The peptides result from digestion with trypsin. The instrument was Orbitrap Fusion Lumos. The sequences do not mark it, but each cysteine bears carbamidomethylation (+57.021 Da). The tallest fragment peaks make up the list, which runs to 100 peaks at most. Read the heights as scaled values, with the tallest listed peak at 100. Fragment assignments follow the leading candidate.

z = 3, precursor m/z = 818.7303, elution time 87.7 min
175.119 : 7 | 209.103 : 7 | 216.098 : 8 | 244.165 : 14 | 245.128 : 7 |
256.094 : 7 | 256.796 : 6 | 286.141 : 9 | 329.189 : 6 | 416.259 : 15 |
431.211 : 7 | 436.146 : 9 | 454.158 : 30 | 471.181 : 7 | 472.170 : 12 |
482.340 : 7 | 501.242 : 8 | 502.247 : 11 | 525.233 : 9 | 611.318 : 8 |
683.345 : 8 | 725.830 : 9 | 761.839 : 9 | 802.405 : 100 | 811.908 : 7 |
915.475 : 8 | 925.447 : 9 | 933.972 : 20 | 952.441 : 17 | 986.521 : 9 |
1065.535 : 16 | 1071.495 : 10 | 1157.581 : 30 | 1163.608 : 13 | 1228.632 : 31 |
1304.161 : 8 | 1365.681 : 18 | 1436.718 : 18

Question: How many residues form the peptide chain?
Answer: 23 residues long.

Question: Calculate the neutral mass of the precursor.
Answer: 2453.169 Da, obtained as 3 × (m/z − 1.00728).

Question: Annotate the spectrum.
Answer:
- 175.119: y1
- 209.103: int. AH
- 216.098: b2
- 245.128: int. PF
- 416.259: y3
- 471.181: b5-H2O
- 472.170: b5-NH3
- 502.247: int. PFWA
- 683.345: y13^2
- 725.830: b14-H2O^2
- 761.839: b15-NH3^2
- 802.405: y7
- 811.908: y15^2
- 915.475: y8
- 925.447: y17-NH3^2
- 933.972: y17^2
- 986.521: y9
- 1071.495: b10-H2O
- 1157.581: y11
- 1228.632: y12
- 1365.681: y13
- 1436.718: y14

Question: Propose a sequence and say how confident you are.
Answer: QSDGTVPFWAHAGNAIPSSDQIR - near certain